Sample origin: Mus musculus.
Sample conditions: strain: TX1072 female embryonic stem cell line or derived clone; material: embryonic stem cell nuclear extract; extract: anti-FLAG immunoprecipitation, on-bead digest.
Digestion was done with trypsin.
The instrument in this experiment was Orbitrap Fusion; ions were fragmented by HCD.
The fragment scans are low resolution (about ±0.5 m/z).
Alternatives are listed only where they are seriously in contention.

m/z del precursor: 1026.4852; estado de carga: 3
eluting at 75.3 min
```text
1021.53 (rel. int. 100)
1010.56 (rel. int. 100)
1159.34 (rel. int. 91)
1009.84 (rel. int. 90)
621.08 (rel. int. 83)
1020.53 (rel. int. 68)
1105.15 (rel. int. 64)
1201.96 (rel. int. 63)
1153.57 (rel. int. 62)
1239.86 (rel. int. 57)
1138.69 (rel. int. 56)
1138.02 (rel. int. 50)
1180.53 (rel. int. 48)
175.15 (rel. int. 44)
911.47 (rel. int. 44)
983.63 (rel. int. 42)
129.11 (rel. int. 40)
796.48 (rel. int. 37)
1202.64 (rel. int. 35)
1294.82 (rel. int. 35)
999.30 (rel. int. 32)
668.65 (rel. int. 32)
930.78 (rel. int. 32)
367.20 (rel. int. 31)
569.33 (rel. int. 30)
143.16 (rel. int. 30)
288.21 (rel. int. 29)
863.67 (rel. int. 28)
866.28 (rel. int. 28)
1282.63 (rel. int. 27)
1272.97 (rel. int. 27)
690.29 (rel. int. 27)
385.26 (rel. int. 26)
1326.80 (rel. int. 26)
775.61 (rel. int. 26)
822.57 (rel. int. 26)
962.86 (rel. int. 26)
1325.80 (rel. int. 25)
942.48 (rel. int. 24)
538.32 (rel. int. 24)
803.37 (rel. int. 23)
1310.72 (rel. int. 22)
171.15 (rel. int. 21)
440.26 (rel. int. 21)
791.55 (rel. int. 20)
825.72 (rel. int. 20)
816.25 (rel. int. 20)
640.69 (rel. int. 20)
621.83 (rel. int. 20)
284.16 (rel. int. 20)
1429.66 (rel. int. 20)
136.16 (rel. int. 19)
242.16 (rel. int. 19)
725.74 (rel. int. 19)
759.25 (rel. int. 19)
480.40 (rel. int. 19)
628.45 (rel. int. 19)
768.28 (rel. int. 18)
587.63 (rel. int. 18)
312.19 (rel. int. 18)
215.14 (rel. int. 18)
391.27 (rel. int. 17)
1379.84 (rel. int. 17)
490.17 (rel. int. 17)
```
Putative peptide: ASESDAEIKDMKETIFELEDQVEQHR (confidence 99%)
Monoisotopic mass: 3076.4295 Da
Precursor mass error: +1.4 ppm
Matched intensity: 36%
Cleavages seen: 15 of 25
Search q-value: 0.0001
Organism: Mus musculus
Neutral mass: 3076.434 Da
Order taken from the database: A1-E3, S4-D5, A6-E7, K9-E13, L18-E19, Q21-V22
Matched peaks: 175.15 y_1+, 288.21 b_3+, 312.19 y_2+, 440.26 y_3+, 490.17 b_5+, 569.33 y_4+, 690.29 b_7+, 759.25 y_18+++ or b_14-H2O++, 768.28 b_14++, 796.48 y_6+, 803.37 b_8+, 822.57 y_13++, 863.67 y_21+++, 911.47 y_7+, 930.78 y_23+++, 1010.56 b_18-H2O++, 1020.53 prec-H2O+++, 1138.02 y_18++, 1153.57 y_9+, 1282.63 y_10+, 1294.82 y_21++, 1310.72 b_23-H2O++, 1429.66 y_11+